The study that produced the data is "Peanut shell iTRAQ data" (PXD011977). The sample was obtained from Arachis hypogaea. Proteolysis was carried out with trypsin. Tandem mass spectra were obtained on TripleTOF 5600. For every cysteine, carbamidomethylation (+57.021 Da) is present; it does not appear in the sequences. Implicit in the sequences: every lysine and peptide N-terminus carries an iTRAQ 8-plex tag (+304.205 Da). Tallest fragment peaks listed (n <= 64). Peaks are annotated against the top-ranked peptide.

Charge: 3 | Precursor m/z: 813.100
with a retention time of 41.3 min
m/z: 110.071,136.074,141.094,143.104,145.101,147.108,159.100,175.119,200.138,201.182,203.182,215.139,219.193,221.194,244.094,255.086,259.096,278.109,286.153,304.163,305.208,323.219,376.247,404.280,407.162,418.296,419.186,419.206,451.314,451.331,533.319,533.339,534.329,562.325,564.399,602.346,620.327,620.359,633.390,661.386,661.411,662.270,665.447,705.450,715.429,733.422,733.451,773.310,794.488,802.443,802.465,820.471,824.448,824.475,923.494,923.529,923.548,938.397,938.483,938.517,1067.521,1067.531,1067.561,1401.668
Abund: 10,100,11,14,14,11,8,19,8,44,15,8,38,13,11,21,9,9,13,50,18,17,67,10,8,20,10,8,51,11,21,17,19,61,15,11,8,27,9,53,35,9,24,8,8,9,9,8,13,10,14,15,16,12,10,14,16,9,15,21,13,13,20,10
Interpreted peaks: immonium Y 136.074, internal TL 215.139, internal WV 286.153, b1 376.247, y1 451.314, a2 534.329, b2 562.325, y2 564.399, b3 661.386, y3 665.447, y4 794.488, b4 824.448, y5 923.529, y13²⁺ 938.483, b6 1067.531, b9 1401.668
Best hit: AWVYNEYGNIEETLK
P(correct): 0.99
Modifications: only the fixed ones
Share of listed intensity explained: 40%
Cleavages seen: 11 of 14
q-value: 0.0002